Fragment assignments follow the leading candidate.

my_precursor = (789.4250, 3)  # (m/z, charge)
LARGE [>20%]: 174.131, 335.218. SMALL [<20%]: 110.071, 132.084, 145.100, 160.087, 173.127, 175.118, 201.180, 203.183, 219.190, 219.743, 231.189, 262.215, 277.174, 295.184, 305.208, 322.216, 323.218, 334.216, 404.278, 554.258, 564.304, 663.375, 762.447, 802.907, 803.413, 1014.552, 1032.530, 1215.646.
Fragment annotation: 175.118 -> y1+ +R, 160.087 -> y3++ +GS, 1014.552 -> y10+, 802.907 -> y16++, 404.278 -> b1+ +(+304.21)-V, 564.304 -> b2+ +C(+57.02), 663.375 -> b3+ +V, 762.447 -> b4+ +V, 1215.646 -> b9+, 110.071 -> immonium H, 305.208 -> cleaved tag, 803.413 -> y16++ isotope
Match: (+304.21)-VC(+57.02)VVPGNANHPEGLVVTGSR
Chance of being right: 0.90
PTMs: an iTRAQ 8-plex tag on the N-terminus and carbamidomethylation on C2
Monoisotopic mass: 2365.2479 Da
Share of listed intensity explained: 12%
Bond coverage: 8 of 19
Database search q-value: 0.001
Protein: Putative phospholipase A-2-activating protein-like (C7M84_013303, A0A423SWC9)
Residues: 65-84
Organism: Penaeus vannamei
Residues the ladder does not order: P5-N9, P11-T17, G18-S19

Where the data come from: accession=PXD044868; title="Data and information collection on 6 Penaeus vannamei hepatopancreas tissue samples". The sample was sourced from Penaeus vannamei. Conditions of this sample: material: hepatopancreas; treatment: white spot syndrome virus infection; time: 12 h post infection. The proteins were cleaved with trypsin. These spectra were measured on Q Exactive HF.